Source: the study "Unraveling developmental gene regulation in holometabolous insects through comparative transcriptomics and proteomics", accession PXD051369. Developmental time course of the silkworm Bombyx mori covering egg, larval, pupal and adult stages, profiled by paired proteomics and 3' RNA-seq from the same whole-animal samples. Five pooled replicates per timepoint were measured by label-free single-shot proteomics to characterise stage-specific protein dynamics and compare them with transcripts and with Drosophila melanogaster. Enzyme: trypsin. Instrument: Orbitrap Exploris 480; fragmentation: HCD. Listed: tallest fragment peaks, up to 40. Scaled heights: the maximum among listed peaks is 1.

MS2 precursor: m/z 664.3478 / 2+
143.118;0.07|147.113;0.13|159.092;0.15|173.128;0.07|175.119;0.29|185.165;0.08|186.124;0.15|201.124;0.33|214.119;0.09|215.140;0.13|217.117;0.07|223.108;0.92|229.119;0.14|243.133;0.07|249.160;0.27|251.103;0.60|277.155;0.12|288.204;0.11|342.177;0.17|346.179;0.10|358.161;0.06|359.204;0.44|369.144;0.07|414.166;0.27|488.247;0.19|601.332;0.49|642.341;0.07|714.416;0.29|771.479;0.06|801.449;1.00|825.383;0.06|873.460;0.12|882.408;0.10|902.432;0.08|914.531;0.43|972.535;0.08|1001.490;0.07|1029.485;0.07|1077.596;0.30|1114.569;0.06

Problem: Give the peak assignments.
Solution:
175.12 y1
359.20 y3
488.25 y4
601.33 y5
714.42 y6
801.45 y7
914.53 y8
1077.60 y9
251.10 b2
414.17 b3
342.18 y3-NH3
223.11 a2
173.13 int(LS-CO)
201.12 int(LS)
215.14 int(IE-CO)
243.13 int(IE)
249.16 int(YL-CO)
277.16 int(YL)

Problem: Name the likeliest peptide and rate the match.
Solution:
- SYYLSIIEPSR [very high, 99%]

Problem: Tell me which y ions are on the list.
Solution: y1, y3, y4, y5, y6, y7, y8 and y9.

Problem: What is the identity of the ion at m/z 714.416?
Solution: The signal at m/z 714.416 corresponds to y6, namely the last 6 residues (IIEPSR), charge 1+.

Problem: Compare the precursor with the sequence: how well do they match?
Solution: By calculation the m/z is 664.3483, which means an error of -0.7 ppm.